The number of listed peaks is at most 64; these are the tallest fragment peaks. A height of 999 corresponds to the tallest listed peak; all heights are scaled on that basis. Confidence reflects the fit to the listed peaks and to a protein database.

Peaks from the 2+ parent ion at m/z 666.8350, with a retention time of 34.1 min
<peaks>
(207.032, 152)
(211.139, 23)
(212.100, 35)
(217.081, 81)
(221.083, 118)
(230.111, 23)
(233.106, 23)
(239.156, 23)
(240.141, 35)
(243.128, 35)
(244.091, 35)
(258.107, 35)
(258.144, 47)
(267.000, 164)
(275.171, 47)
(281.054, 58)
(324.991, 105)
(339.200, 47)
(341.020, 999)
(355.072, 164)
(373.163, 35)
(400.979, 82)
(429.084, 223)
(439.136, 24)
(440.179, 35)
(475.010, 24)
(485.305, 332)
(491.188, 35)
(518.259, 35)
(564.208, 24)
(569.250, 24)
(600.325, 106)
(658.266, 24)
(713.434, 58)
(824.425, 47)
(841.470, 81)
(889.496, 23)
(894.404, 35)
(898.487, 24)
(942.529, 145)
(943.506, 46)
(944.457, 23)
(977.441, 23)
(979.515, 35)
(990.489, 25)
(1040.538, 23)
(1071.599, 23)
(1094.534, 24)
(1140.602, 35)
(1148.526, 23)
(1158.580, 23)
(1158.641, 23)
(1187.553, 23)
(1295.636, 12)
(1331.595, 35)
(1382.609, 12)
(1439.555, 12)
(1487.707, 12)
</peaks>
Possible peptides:
1. SSSETQLDPIQK: 99%
Mods: none | Molecular formula: C55H93N15O23 | Monoisotopic mass: 1331.6569 Da | Error: -1.1 ppm | Intensity explained: 22% | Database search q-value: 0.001 | From protein: ATP synthase peripheral stalk subunit F6, mitochondrial (ATP5J, C1BG59)
Peak labels:
| m/z | ion |
|---|---|
| 244.091 | b3-H2O |
| 258.144 | y2-NH3 |
| 275.171 | y2 |
| 339.200 | int(PIQ) |
| 485.305 | y4 |
| 600.325 | y5 |
| 841.470 | y7 |
| 942.529 | y8 |
| 1140.602 | y10-H2O |
| 1158.580 | y10 |

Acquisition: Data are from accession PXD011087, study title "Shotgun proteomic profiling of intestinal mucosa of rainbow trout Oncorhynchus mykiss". Species of origin: Oncorhynchus mykiss. Conditions of this sample: material: posterior intestinal mucosa; treatment: Yersinia ruckeri biotype 2 (A7959-11) bath exposure; time: 3 days post exposure; extract: FASP tryptic digest. The digest was prepared with trypsin. Which instrument? TripleTOF 5600.